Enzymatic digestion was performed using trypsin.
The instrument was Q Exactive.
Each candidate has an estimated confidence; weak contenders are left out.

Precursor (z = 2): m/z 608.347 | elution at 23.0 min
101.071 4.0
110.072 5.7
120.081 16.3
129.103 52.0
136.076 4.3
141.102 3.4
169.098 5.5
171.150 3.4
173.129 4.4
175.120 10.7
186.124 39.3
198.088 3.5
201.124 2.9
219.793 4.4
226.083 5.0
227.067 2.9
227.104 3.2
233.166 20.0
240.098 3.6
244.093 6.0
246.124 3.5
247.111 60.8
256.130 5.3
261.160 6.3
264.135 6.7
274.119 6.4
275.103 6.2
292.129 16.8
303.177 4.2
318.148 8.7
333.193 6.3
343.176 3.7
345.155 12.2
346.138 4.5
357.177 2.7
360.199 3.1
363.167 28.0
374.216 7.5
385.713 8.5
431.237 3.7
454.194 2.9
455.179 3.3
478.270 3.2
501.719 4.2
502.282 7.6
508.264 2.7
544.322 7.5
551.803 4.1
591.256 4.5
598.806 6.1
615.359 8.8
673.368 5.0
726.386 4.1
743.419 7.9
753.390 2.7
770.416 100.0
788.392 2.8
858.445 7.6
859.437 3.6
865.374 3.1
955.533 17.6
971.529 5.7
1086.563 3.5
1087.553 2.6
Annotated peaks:
175.120  y1
303.177  y2
360.199  y3
431.237  y4
544.322  y5
673.368  y6
770.416  y7
385.713  y7++
955.533  y9
478.270  y9++
551.803  y10++
261.160  b2
343.176  y3-NH3
753.390  y7-NH3
233.166  a2
333.193  int. FGK
101.071  imm(Q)
120.081  imm(F)
Putative IDs:
- LFGKPEIAGQR - 99%
PTMs: none | Formula: C55H90N16O15 | Calculated mass: 1214.6772 Da | Explained intensity: 36% | Neutral mass: 1214.679 Da